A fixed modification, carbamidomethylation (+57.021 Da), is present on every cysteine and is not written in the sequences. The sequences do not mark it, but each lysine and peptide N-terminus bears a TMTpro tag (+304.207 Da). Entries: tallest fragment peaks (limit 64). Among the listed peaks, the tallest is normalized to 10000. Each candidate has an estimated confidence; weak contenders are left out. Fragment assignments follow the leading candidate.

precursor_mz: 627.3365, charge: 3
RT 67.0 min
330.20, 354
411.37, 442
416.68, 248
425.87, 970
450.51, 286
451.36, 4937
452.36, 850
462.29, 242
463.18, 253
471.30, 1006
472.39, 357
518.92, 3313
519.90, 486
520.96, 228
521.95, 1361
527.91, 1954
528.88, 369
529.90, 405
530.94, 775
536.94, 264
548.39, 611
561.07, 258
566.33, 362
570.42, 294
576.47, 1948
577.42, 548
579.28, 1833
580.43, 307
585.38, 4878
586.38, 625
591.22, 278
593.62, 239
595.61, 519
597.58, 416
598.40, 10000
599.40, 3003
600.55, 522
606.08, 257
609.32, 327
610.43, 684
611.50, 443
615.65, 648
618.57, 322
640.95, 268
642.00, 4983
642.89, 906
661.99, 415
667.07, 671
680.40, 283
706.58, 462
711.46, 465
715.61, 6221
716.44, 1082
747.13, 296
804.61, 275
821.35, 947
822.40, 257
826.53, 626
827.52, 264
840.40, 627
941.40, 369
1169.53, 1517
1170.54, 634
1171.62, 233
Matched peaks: 451.36 y1, 452.36 y1 isotope, 471.30 b5²⁺, 518.92 b6-H2O²⁺, 527.91 b6²⁺, 548.39 b2-H2O, 566.33 b2, 576.47 b7-H2O²⁺, 585.38 b7²⁺, 598.40 y2, 599.40 y2 isotope, 642.00 b8²⁺, 680.40 b3, 711.46 y3, 715.61 b9²⁺, 826.53 y4, 827.52 y4 isotope, 840.40 b4, 941.40 b5, 1169.53 b7, 1170.54 b7 isotope
Suggested sequence: TCNCTLDIFK (confidence 99%)
PTMs: only the fixed ones
Elemental formula: C69[13C]14H136N16[15N]4O24S2
Calculated monoisotopic mass: 1878.9829 Da
Error: +2.5 ppm
Explained intensity: 70%
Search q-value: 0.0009
Protein match: Brefeldin A-inhibited guanine nucleotide-exchange protein 1 (ARFGEF1, Q9Y6D6)
Order taken from the database: T1-C2

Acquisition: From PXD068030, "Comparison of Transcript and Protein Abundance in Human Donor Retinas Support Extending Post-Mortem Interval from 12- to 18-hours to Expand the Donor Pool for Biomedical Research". In terms of species, the sample is from Homo sapiens. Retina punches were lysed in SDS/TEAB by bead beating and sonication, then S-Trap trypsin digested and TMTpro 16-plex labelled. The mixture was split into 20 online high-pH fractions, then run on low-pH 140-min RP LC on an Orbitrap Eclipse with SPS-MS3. Recorded for this sample: material: retina (macular punch inferior to fovea); mixed in multiplex: post-mortem interval 12 h and 18 h, 7 donors; fraction: high pH fraction 30% acetonitrile. Digested with trypsin. Run on Orbitrap Eclipse, fragmented with CID. Fragment m/z values are accurate only to about 0.5.